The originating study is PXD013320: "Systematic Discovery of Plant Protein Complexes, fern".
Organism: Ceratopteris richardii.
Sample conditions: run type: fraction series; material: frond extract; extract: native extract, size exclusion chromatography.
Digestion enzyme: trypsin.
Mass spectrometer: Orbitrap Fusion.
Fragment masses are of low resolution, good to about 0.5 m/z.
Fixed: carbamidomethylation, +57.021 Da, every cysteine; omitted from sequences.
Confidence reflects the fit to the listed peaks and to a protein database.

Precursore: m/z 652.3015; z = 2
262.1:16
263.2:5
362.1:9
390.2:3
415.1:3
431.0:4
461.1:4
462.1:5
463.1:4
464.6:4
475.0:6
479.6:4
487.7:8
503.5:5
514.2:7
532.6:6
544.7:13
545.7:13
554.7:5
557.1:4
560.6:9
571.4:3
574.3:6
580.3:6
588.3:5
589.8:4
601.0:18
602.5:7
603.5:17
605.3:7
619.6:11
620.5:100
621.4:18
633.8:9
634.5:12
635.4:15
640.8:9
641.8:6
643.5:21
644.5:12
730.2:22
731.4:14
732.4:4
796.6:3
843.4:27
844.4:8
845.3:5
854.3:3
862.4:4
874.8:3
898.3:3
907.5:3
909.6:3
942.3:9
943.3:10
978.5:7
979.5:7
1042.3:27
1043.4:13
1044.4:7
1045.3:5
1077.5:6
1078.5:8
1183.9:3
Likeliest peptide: VDM(+15.99)VIESHDSR - 99%
Modifications: oxidation on M3
Chemical formula: C52H86N16O21S
Mass error: +0.8 ppm
Intensity explained: 31%
Backbone bonds with an ion: 6 of 10
Organism: Ceratopteris richardii
Precursor neutral mass: 1302.588 Da
Order not shown by the fragments: V1-M3, H8-D9, S10-R11
Ions assigned:
mz,ion
262.1,y2
362.1,b3
461.1,b4
514.2,y4
601.0,y5
643.5,p-18(2+)
730.2,y6
731.4,y6 isotope
843.4,y7
844.4,y7 isotope
942.3,y8
1042.3,b9
1043.4,b9 isotope